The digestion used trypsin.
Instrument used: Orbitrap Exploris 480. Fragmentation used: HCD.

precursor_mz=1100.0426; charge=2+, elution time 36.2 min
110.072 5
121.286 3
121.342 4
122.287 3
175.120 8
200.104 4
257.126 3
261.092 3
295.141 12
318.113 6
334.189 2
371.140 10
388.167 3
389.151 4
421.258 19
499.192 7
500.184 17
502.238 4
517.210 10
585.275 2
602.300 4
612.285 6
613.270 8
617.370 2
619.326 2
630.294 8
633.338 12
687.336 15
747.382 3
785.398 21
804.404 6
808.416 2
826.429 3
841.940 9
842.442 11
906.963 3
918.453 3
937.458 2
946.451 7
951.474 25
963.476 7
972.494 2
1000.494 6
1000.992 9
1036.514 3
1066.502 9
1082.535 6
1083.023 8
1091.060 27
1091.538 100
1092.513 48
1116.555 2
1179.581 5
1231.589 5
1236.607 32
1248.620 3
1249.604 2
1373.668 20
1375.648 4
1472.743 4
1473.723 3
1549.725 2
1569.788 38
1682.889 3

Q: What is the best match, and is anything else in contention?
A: QAGMELPVHGLDFGNPDFVR
Chance of being right: 99%

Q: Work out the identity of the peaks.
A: imm. H (110.072), y1 (175.120), b2 (200.104), b3 (257.126), int(ME) (261.092), int(GME) (318.113), int(PVH) (334.189), b4-NH3 (371.140), b4 (388.167), int(AGME) (389.151), y3 (421.258), b5-NH3 (500.184), b10-NH3(2+) (502.238), b5 (517.210), a6 (602.300), b6-H2O (612.285), b6-NH3 (613.270), int(PVHGLD) (619.326), b6 (630.294), y5 (633.338), y12(2+) (687.336), y6 (747.382), y14(2+) (785.398), y7 (804.404), y15(2+) (841.940), y15(2+) iso1 (842.442), b9-NH3 (946.451), y8 (951.474), b9 (963.476), y18(2+) (1000.494), y18(2+) iso1 (1000.992), y9 (1066.502), precursor-NH3(2+) (1091.538), b11-NH3 (1116.555), y10 (1179.581), b12-NH3 (1231.589), y11 (1236.607), b12 (1248.620), y12 (1373.668), y13 (1472.743), b15-NH3 (1549.725), y14 (1569.788)

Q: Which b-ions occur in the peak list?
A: b2, b3, b4, b5, b6, b9 and b12.

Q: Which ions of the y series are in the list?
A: y1, y3, y5, y6, y7, y8, y9, y10, y11, y12, y13, y14, y15 and y18.

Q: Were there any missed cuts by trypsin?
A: Missed sites: 0.